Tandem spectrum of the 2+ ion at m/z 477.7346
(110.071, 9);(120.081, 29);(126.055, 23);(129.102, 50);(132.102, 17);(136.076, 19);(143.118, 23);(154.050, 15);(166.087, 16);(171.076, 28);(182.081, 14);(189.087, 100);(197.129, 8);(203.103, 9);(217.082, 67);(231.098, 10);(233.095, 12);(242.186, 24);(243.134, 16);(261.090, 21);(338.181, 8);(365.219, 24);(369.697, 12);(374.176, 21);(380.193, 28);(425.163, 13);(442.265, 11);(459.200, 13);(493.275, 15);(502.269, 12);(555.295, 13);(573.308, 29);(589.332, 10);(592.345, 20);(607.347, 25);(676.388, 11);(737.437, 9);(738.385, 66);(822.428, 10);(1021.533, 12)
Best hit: SEMELKAF
Probability: 95%
Modifications: none; Elemental formula: C42H67N9O14S; Theoretical neutral mass: 953.4528 Da; Precursor mass error: +1.9 ppm; Backbone bonds with an ion: 4 of 7; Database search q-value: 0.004
Peak identities:
(110.071, 9) = unassigned;(120.081, 29) = immonium F;(126.055, 23) = unassigned;(129.102, 50) = unassigned;(132.102, 17) = unassigned;(136.076, 19) = unassigned;(143.118, 23) = unassigned;(154.050, 15) = unassigned;(166.087, 16) = y1;(171.076, 28) = unassigned;(182.081, 14) = unassigned;(189.087, 100) = a2;(197.129, 8) = unassigned;(203.103, 9) = unassigned;(217.082, 67) = b2;(231.098, 10) = unassigned;(233.095, 12) = int(EM-CO);(242.186, 24) = int(LK);(243.134, 16) = int(EL);(261.090, 21) = int(EM);(338.181, 8) = unassigned;(365.219, 24) = y3;(369.697, 12) = y6^2+;(374.176, 21) = int(MEL);(380.193, 28) = unassigned;(425.163, 13) = unassigned;(442.265, 11) = int(ELKA);(459.200, 13) = unassigned;(493.275, 15) = unassigned;(502.269, 12) = int(MELK);(555.295, 13) = unassigned;(573.308, 29) = unassigned;(589.332, 10) = y5-H2O;(592.345, 20) = unassigned;(607.347, 25) = y5;(676.388, 11) = unassigned;(737.437, 9) = unassigned;(738.385, 66) = y6;(822.428, 10) = unassigned;(1021.533, 12) = unassigned

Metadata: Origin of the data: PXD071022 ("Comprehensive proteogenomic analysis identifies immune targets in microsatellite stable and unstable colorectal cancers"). This one is from Homo sapiens. Peptides analyzed as is, no protease digest. Acquisition was done on Orbitrap Ascend.